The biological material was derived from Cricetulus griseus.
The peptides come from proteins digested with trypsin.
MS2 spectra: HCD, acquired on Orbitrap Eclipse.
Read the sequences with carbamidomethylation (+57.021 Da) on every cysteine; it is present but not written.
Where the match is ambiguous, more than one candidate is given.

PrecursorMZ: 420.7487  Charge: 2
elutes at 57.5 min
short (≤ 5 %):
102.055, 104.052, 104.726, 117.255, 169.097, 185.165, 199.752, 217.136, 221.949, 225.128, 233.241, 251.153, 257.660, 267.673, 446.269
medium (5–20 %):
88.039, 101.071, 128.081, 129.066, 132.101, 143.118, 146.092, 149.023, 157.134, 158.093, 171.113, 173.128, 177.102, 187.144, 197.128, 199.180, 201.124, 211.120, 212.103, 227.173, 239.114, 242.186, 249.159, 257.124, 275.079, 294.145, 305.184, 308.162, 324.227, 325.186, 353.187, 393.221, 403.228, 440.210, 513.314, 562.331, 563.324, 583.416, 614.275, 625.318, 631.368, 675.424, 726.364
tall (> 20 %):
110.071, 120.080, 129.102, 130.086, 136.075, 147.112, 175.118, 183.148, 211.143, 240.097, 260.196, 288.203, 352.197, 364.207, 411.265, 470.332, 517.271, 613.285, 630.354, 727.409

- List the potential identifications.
  LPLNDLR
Probability correct: 99%

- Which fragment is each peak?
  88.039 is immonium D; 158.093 is y1-NH3; 175.118 is y1; 183.148 is a2; 211.143 is b2; 288.203 is y2; 324.227 is b3; 325.186 is internal PLN; 364.207 is y6²⁺; 403.228 is y3; 440.210 is internal PLND; 517.271 is y4; 630.354 is y5; 727.409 is y6

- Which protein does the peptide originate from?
  tRNA (32-2'-O)-methyltransferase regulator THADA (Thada, A0A9J7G4P3), residues 959 to 965; the same sequence is also encoded elsewhere (other genes: 1).

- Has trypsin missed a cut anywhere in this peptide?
  No missed sites.

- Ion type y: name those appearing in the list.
  y1, y2, y3, y4, y5 and y6.